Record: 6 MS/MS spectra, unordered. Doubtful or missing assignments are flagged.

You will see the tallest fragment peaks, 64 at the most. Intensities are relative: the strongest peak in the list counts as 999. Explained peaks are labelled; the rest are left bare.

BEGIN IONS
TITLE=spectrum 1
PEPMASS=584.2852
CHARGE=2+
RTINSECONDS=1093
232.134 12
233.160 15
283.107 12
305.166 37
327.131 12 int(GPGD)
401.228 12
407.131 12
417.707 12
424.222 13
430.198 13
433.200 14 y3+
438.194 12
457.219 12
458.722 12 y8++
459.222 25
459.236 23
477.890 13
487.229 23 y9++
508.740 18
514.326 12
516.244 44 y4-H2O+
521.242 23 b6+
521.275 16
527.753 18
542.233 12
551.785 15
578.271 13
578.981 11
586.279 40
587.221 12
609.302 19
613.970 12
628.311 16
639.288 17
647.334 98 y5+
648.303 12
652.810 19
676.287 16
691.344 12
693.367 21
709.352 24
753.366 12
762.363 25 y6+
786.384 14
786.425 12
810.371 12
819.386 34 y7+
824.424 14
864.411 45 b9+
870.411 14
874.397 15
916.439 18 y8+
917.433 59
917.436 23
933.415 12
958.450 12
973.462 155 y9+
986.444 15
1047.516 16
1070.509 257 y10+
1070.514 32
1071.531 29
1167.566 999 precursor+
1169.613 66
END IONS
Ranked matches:
- PPGPGDLTEER: almost certain

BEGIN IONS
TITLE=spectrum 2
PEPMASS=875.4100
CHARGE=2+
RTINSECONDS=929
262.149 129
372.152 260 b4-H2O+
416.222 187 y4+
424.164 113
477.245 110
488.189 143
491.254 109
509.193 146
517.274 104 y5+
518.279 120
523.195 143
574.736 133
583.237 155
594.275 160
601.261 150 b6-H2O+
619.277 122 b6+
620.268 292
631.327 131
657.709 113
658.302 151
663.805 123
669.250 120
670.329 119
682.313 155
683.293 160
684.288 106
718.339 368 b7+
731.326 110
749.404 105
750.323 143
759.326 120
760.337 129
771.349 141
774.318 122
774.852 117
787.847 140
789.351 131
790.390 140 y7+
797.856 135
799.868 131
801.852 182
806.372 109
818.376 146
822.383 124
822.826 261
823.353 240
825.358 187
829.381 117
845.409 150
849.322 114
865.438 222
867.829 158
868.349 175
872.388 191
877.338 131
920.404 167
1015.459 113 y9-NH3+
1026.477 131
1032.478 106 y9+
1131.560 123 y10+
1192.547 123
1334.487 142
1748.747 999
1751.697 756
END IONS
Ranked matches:
- SNSTTQVNQSWTGSPR: highly likely

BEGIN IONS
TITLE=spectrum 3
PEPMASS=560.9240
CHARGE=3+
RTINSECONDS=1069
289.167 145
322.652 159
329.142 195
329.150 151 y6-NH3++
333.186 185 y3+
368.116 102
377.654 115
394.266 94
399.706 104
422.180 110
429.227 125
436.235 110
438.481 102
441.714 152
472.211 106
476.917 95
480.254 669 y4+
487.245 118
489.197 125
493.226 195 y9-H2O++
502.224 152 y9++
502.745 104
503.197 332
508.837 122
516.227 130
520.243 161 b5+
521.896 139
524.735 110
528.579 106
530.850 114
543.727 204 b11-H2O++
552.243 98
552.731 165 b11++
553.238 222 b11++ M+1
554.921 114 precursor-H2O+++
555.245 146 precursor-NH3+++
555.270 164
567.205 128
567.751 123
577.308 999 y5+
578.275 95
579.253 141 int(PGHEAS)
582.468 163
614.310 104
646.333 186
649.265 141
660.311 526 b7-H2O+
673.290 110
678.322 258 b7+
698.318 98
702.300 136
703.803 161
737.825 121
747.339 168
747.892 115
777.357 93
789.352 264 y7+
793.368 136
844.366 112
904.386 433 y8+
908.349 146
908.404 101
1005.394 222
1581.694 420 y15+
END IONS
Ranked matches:
- VPGHEASVDDN[-17.0265]PFGTR: more likely than not

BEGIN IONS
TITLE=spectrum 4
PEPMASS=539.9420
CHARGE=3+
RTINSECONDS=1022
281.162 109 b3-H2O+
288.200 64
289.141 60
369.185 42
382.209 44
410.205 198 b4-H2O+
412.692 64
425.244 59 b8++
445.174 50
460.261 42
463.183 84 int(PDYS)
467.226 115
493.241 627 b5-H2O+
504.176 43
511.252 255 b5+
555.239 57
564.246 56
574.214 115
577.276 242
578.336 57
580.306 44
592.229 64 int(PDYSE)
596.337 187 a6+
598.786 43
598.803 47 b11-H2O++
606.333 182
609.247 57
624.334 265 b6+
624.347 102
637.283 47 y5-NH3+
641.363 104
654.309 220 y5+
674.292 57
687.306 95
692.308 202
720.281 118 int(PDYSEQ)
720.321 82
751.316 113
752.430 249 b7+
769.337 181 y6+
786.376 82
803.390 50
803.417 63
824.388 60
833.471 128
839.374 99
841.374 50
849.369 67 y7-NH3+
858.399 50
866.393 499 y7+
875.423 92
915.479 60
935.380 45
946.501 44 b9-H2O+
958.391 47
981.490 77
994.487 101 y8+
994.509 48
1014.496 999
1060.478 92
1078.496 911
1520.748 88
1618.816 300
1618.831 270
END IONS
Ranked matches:
- QGLET[-18.0106]LKPDYSEQK: less likely
- QGLE[-18.0106]TLKPDYSEQK: less likely

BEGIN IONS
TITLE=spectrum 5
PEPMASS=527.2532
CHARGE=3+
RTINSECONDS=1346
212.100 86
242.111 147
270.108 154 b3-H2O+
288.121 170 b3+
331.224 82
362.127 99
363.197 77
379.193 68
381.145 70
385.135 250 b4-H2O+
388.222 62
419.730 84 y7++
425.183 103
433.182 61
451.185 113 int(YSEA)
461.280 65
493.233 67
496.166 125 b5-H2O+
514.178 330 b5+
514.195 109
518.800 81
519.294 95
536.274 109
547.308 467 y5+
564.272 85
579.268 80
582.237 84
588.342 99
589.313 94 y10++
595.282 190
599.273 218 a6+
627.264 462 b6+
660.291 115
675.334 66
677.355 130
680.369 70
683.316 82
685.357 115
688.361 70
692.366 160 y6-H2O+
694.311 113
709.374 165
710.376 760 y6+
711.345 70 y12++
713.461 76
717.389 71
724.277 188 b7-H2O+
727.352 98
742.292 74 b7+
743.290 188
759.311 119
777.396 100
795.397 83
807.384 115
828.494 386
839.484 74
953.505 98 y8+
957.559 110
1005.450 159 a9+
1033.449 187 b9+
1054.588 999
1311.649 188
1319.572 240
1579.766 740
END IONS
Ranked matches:
- GTEDE[-18.0106]LDKYSEALK: about even
- GTED[-18.0106]ELDKYSEALK: less likely

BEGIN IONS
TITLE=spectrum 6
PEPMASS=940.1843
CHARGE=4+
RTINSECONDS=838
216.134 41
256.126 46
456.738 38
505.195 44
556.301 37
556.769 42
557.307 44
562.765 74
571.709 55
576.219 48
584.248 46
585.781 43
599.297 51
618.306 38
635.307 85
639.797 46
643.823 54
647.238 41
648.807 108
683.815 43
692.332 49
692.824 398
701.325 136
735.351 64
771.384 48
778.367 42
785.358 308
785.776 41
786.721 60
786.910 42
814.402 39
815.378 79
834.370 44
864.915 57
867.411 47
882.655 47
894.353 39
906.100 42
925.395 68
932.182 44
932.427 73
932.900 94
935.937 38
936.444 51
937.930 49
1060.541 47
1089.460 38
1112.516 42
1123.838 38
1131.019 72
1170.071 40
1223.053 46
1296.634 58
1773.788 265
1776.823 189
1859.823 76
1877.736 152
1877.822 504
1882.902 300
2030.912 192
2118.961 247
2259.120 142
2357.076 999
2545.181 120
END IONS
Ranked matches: unknown

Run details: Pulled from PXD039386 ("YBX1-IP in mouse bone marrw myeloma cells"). Sample origin: Mus musculus. Cell lysis, YBX1 immunoprecipitation, SDS-PAGE, in-gel reduction (DTT), alkylation (iodoacetamide) and trypsin digestion, peptide extraction with acetonitrile/formic acid; LC-MS/MS on Q Exactive HF. Experimental condition: material: bone marrow myeloma cells; treatment: immunoprecipitation with anti-YBX1 antibody; extract: YBX1 immunoprecipitate, in-gel trypsin digest. The protease here was trypsin. The fragmentation method was CID, and the measurements were made on Q Exactive HF.